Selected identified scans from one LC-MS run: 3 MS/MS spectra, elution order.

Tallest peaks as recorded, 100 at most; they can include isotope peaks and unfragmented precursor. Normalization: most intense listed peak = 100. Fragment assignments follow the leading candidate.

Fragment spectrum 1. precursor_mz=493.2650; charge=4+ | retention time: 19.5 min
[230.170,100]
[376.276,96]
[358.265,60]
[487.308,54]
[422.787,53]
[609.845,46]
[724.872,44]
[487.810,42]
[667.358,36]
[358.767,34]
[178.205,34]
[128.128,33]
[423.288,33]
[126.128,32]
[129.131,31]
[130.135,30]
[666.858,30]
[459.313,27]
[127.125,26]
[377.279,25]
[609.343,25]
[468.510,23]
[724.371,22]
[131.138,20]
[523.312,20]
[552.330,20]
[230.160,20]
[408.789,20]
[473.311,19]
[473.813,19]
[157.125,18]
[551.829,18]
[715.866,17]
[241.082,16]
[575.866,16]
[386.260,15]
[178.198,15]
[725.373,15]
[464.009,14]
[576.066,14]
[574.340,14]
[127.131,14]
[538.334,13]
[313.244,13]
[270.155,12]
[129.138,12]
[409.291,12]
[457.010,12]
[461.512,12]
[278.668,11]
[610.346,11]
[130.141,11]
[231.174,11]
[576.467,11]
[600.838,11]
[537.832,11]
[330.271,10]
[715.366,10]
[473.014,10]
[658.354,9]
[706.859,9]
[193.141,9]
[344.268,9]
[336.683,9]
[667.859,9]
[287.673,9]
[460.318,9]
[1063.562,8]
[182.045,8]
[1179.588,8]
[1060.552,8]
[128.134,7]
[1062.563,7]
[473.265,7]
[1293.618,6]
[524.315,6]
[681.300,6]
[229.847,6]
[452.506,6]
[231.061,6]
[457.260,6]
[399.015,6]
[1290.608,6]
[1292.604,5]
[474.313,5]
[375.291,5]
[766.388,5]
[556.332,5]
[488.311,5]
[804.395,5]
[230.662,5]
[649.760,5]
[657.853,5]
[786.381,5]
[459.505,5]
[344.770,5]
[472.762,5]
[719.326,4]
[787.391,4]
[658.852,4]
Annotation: 376.276 = y1 +K(tmt), 523.312 = y2 +M(ox), 358.265 = b1 +(tmt)-K, 422.787 = b3^2 +K(tmt)E, 487.308 = b4^2 +E, 551.829 = b5^2 +E, 609.343 = b6^2 +D, 666.858 = b7^2 +D, 724.371 = b8^2 +D, 459.313 = y2-CH4SO, 574.340 = y3-CH4SO, 804.395 = y5-CH4SO, 657.853 = b7-H2O^2, 715.366 = b8-H2O^2, 330.271 = a1, 230.170 = cleaved tag, 126.128 = reporter ion, 127.125 = reporter ion, 127.131 = reporter ion, 128.128 = reporter ion, 128.134 = reporter ion, 129.131 = reporter ion, 129.138 = reporter ion, 130.135 = reporter ion, 130.141 = reporter ion, 131.138 = reporter ion, 231.174 = cleaved tag iso1, 377.279 = y1 iso1, 423.288 = b3^2 iso1, 460.318 = y2-CH4SO iso1, 487.810 = b4^2 iso1, 488.311 = b4^2 iso2, 524.315 = y2 iso1, 552.330 = b5^2 iso1, 667.358 = b7^2 iso1, 667.859 = b7^2 iso2
Ranking:
1. (tmt)-KK(tmt)EEEDDDM(ox)K(tmt) (85%)
Cleavages seen: 8 of 9
Source protein: Charged multivesicular body protein 4b (Chmp4b, Q9D8B3)
Position in protein: 206-215
Measured neutral mass: 1969.031 Da
Order not fixed by the main ion series: K2-E3

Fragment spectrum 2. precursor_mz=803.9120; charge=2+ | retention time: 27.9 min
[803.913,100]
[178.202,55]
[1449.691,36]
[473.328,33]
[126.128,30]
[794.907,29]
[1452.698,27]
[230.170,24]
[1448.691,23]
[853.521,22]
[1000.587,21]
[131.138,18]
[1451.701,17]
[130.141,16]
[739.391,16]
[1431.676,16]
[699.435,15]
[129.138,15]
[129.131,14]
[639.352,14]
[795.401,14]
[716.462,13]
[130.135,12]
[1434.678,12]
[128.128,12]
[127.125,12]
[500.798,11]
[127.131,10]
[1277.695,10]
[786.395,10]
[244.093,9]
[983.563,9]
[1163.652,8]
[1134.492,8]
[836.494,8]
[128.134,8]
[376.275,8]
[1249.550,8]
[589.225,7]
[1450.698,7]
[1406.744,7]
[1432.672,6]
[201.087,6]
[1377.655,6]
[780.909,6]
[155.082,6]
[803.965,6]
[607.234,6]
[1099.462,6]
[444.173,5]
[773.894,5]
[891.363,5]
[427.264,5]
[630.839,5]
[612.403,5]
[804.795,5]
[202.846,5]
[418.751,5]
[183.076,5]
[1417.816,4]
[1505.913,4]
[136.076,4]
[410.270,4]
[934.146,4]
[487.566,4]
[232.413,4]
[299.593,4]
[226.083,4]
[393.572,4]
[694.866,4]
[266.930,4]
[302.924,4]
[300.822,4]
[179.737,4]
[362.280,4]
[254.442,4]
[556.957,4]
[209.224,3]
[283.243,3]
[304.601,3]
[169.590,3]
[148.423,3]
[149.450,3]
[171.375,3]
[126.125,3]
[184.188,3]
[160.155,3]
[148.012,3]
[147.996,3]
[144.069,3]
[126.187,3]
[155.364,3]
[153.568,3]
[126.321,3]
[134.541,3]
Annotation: 376.275 = y1 +K(tmt), 473.328 = y2 +P, 716.462 = y4 +SR, 853.521 = y5 +H, 427.264 = y5^2, 1000.587 = y6 +F, 500.798 = y6^2, 1163.652 = y7 +Y, 1277.695 = y8 +N, 639.352 = y8^2, 1406.744 = y9 +E, 739.391 = y10^2 +A, 201.087 = b2 +EA, 444.173 = b4 +EN, 607.234 = b5 +Y, 891.363 = b7 +FH, 1134.492 = b9 +SR, 612.403 = y3-NH3, 699.435 = y4-NH3, 836.494 = y5-NH3, 418.751 = y5-NH3^2, 983.563 = y6-NH3, 630.839 = y8-NH3^2, 694.866 = y9-H2O^2, 183.076 = b2-H2O, 589.225 = b5-H2O, 794.907 = p-H2O^2, 803.913 = p^2, 226.083 = int. EN-H2O, 244.093 = int. EN, 136.076 = imm. Y, 230.170 = cleaved tag, 126.125 = reporter ion, 126.128 = reporter ion, 127.125 = reporter ion, 127.131 = reporter ion, 128.128 = reporter ion, 128.134 = reporter ion, 129.131 = reporter ion, 129.138 = reporter ion, 130.135 = reporter ion, 130.141 = reporter ion, 131.138 = reporter ion
Ranking:
1. EAENYFHSRPK(tmt) (99%)
Cleavages seen: 9 of 10
Source protein: Pyridoxine-5'-phosphate oxidase (Pnpo, Q91XF0)
Position in protein: 153-163
Measured neutral mass: 1605.809 Da
Order not fixed by the main ion series: S8-R9

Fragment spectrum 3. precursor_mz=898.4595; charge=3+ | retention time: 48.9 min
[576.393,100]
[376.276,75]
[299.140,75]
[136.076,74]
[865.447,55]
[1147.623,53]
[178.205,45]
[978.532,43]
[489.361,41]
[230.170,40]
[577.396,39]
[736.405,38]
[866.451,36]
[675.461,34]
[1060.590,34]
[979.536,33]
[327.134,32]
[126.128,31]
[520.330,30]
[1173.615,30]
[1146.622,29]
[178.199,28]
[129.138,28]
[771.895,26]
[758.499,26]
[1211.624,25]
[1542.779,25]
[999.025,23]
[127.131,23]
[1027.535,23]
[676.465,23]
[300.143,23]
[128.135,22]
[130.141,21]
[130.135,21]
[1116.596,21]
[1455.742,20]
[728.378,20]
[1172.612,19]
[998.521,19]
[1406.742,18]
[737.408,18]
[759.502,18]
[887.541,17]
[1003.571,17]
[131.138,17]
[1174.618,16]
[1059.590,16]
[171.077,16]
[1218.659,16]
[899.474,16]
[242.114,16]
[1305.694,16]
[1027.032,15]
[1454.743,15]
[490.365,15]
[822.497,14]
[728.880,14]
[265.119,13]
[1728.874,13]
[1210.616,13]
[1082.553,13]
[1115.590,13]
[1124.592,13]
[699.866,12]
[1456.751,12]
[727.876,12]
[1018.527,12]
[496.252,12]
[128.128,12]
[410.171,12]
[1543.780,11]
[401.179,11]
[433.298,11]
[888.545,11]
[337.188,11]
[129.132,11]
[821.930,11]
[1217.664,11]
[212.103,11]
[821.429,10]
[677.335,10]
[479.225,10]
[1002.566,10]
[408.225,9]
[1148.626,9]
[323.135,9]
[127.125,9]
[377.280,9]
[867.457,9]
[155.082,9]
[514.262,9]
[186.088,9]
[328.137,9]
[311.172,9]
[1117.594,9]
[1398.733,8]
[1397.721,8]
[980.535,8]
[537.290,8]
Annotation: 376.276 = y1 +K(tmt), 433.298 = y2 +G, 520.330 = y3 +S, 736.405 = y5 +SE, 865.447 = y6 +E, 978.532 = y7 +L, 1115.590 = y8 +H, 1172.612 = y9 +G, 1397.721 = y11 +PQ, 1454.743 = y12 +G, 727.876 = y12^2, 401.179 = b5, 514.262 = b6 +L, 327.134 = b4-NH3, 496.252 = b6-H2O, 212.103 = int. GPG, 242.114 = int. SGP, 230.170 = cleaved tag, 126.128 = reporter ion, 127.125 = reporter ion, 127.131 = reporter ion, 128.128 = reporter ion, 128.135 = reporter ion, 129.132 = reporter ion, 129.138 = reporter ion, 130.135 = reporter ion, 130.141 = reporter ion, 131.138 = reporter ion, 328.137 = b4-NH3 iso1, 377.280 = y1 iso1, 728.378 = y12^2 iso1, 728.880 = y12^2 iso2, 737.408 = y5 iso1, 866.451 = y6 iso1, 867.457 = y6 iso2, 979.536 = y7 iso1, 980.535 = y7 iso2, 1398.733 = y11 iso1, 1455.742 = y12 iso1, 1456.751 = y12 iso2
Ranking:
1. GGQTGLQGPGLSVSGPQGHLESESGK(tmt) (99%)
Cleavages seen: 12 of 25
Source protein: AHNAK nucleoprotein (Ahnak, E9Q616)
Position in protein: 5403-5428
Measured neutral mass: 2692.357 Da
Order not fixed by the main ion series: G1-G5, Q7-S14, P16-Q17, S22-E23

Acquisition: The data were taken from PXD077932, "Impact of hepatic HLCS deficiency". Biological source: Mus musculus. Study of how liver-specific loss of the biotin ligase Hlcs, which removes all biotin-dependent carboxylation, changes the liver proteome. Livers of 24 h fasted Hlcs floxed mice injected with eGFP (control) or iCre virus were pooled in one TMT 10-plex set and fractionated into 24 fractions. Sample details: run type: fraction series; material: liver; genotype: Hlcs floxed; time: 24 h fasted; tmt mix: eGFP-injected control and iCre-injected Hlcs liver knockout; fraction: 22. Enzyme used for proteolysis: trypsin. These are HCD spectra acquired on Orbitrap Fusion Lumos.